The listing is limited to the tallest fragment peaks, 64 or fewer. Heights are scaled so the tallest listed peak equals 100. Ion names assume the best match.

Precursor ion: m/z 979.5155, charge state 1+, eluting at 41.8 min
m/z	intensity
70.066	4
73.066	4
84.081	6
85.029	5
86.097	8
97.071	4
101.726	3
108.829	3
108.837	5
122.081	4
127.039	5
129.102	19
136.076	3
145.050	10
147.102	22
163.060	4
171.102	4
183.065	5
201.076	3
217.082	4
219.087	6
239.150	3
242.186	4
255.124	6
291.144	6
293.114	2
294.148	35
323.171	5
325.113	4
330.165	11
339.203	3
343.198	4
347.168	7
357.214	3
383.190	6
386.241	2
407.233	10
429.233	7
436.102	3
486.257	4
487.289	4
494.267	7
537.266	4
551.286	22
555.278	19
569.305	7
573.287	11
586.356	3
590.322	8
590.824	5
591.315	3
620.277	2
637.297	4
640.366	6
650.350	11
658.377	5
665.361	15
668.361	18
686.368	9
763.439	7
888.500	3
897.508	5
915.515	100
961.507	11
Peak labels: 294.148 y2 +KM[+15.9949], 407.233 y3 +I, 494.267 y4 +S, 551.286 y5 +G, 650.350 y6 +V, 763.439 y7 +I, 217.082 b2 +SE, 330.165 b3 +I, 429.233 b4 +V, 486.257 b5 +G, 573.287 b6 +S, 686.368 b7 +I, 487.289 y5-64, 586.356 y6-64, 555.278 b6-18, 668.361 b7-18, 658.377 a7, 915.515 parent-64, 961.507 parent-18, 357.214 int(IVGS), 386.241 int(GSIK), 84.081 imm K-17, 86.097 imm L/I
Interpretation: SEIVGSIKM[+15.9949]
Certainty: near certain, 99%
Molecular formula: C41H74N10O15S | Calculated monoisotopic mass: 978.5056 Da | Matched intensity: 58% | Cleavages seen: 6 of 8 | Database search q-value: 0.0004 | Protein: AP-1 complex subunit mu-1 (AP1M1, Q9BXS5) | Order not fixed by the main ion series: S1-E2, K8-M9

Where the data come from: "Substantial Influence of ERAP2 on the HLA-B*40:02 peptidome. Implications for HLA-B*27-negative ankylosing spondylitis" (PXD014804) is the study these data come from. The sample was taken from Homo sapiens. Recorded for this sample: strain: HMy2.C1R transfected with HLA-B*40:02; material: B lymphoblastoid cells; extract: HLA class I-bound peptides (W6/32 immunoaffinity, acid elution). Enzyme field: none; sample not digested. The fragmentation method was HCD, and the measurements were made on Q Exactive.